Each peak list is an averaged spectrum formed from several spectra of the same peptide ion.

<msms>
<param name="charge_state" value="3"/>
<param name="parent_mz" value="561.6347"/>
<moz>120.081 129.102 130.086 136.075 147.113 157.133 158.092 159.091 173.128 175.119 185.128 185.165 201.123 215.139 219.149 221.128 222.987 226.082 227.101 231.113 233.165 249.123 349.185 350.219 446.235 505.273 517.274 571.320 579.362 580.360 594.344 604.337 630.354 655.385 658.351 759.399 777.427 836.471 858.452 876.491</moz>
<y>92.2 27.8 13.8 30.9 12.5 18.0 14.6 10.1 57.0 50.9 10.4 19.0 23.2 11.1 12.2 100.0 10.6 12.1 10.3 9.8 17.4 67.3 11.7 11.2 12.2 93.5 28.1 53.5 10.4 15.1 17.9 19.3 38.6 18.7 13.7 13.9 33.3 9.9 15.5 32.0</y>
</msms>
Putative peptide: LVHLMIENEVGVSSR
Estimated probability: 99%
Calculated monoisotopic mass: 1681.8821 Da; Protein match: Type IV methyl-directed restriction enzyme EcoKMrr (mrr, P24202); Taxon: Escherichia coli
Peak identities: y(1)-NH3 = 158.092, y(1) = 175.119, a(2) = 185.165, y(3) = 349.185, b(3) = 350.219, y(5) = 505.273, b(5) = 594.344, y(6) = 604.337, b(7) = 836.471

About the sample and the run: Sample from Escherichia coli. Ions fragmented via HCD.